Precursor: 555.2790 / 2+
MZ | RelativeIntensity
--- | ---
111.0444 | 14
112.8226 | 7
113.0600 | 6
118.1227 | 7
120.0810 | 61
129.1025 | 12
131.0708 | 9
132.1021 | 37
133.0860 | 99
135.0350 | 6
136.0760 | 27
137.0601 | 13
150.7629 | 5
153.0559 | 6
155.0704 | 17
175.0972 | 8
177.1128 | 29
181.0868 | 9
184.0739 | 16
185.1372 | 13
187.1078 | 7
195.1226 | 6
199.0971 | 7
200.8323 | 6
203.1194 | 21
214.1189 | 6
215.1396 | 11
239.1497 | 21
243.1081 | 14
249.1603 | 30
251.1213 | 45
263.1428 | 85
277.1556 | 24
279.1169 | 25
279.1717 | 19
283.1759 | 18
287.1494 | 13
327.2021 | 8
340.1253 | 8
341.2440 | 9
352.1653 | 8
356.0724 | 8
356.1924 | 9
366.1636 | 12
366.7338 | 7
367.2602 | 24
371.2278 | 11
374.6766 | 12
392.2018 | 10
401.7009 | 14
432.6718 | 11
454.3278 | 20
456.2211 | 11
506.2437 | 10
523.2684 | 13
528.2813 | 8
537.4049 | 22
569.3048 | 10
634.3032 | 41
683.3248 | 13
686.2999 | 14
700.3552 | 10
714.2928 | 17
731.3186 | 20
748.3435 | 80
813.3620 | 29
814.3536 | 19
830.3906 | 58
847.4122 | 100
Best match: FMLNQNVML (confidence 0.99)
Modifications: none
Formula: C49H80N12O13S2
Matched intensity: 43%
Bond coverage: 7 of 8
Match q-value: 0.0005
From protein: Tudor domain-containing protein 1 (TDRD1, Q9BXT4)
Position in protein: 1078-1086
Neutral mass: 1108.543 Da
Order not shown by the fragments: F1-M2
What each peak is: F immonium = 120.0810, y_1 = 132.1021, int(NV) = 214.1189, int(NQ) = 243.1081, a_2 = 251.1213, y_2 = 263.1428, b_2 = 279.1169, int(LNQ) = 356.1924, b_3 = 392.2018, int(NQNV) = 456.2211, b_4 = 506.2437, b_5 = 634.3032, b_6-NH3 = 731.3186, b_6 = 748.3435, b_7-NH3 = 830.3906, b_7 = 847.4122

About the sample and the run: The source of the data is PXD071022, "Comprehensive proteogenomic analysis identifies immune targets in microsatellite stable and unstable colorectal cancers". The sample under study is from Homo sapiens. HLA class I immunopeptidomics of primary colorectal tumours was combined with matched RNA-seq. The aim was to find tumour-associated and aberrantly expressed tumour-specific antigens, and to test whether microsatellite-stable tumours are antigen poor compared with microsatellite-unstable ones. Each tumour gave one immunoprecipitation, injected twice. Experimental condition: material: primary tumor tissue (colon); clinical group: colorectal adenocarcinoma; extract: HLA class I peptides (W6/32 immunoprecipitation). Proteolytic digestion was not part of the sample preparation. Instrument: Orbitrap Ascend.